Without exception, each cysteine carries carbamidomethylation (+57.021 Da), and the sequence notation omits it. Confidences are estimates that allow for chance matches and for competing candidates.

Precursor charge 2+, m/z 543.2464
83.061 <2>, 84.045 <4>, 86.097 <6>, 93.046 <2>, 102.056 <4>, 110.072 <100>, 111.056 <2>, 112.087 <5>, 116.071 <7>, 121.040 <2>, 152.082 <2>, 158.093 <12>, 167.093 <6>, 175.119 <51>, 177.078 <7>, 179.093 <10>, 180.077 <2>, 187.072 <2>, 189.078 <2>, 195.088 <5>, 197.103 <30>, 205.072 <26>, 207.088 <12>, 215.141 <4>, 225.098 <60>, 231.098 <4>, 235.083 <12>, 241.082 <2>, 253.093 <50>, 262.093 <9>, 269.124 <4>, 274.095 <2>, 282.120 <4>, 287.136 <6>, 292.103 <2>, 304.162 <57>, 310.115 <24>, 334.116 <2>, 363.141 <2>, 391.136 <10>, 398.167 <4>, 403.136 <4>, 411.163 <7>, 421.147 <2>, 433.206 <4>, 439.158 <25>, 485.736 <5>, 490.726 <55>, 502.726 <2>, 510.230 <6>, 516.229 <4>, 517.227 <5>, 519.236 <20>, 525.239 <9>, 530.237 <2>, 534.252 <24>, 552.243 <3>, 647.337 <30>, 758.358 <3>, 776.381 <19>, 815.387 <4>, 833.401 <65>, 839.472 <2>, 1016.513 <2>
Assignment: (fo)-SHGEITEER
Certainty: likely
Runners-up: S(fo)HGEITEER, unlikely
The fragments leave the site open.
Protein's organism: Homo sapiens
Neutral mass: 1084.478 Da
Fragment annotation for the leading candidate:
  84.045 E-H2O immonium
  86.097 L/I immonium
  102.056 E immonium
  110.072 H immonium
  112.087 R-NH3 immonium
  158.093 y1-NH3
  167.093 HG-CO internal
  175.119 y1
  187.072 GE internal
  195.088 HG internal
  215.141 IT internal
  225.098 a2
  231.098 TE internal
  235.083 b2-H2O
  253.093 b2
  282.120 a3
  287.136 y2-NH3
  292.103 b3-H2O
  304.162 y2
  310.115 b3
  411.163 a4
  421.147 b4-H2O
  433.206 y3
  439.158 b4
  485.736 y8^2+
  517.227 y4-NH3
  534.252 y4
  552.243 b5
  647.337 y5
  776.381 y6
  815.387 y7-H2O
  833.401 y7

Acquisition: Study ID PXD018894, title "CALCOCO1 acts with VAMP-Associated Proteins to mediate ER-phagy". Organism of origin: Homo sapiens. The protease here was trypsin. MS instrument: Q Exactive | fragmentation: HCD.